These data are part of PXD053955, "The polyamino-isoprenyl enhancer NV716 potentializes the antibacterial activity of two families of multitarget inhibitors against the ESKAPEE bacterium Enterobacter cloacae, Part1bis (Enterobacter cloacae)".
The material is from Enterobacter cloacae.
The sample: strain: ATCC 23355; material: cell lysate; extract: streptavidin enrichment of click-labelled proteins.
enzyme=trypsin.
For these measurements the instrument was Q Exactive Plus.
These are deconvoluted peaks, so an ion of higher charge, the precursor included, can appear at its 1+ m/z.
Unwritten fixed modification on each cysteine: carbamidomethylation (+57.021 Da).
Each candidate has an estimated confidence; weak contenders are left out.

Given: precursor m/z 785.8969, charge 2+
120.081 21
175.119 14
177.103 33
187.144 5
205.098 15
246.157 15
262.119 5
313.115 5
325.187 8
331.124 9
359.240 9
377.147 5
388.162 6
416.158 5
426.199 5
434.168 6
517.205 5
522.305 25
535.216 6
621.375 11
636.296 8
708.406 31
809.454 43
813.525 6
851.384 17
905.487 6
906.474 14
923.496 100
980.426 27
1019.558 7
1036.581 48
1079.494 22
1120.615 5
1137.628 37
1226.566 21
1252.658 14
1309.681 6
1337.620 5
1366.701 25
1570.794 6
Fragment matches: 175.119 is y1, 246.157 is y2, 359.240 is y3, 522.305 is y4, 621.375 is y5, 708.406 is y6, 809.454 is y7, 923.496 is y8, 1036.581 is y9, 1137.628 is y10, 1252.658 is y11, 1309.681 is y12, 1366.701 is y13, 205.098 is b2, 262.119 is b3, 434.168 is b5, 535.216 is b6, 905.487 is y8-H2O, 906.474 is y8-NH3, 1019.558 is y9-NH3, 416.158 is b5-H2O, 517.205 is b6-H2O, 177.103 is a2, 1570.794 is precursor, 331.124 is int(GGDT), 377.147 is int(FGGD), 120.081 is immonium F
Candidates, best first:
1. GFGGDTLNTSVYIAR [0.99]
Mods: none
Elemental formula: C69H107N19O23
Monoisotopic mass: 1569.7787 Da
Precursor neutral mass: 1569.779 Da
Order taken from the database: G1-F2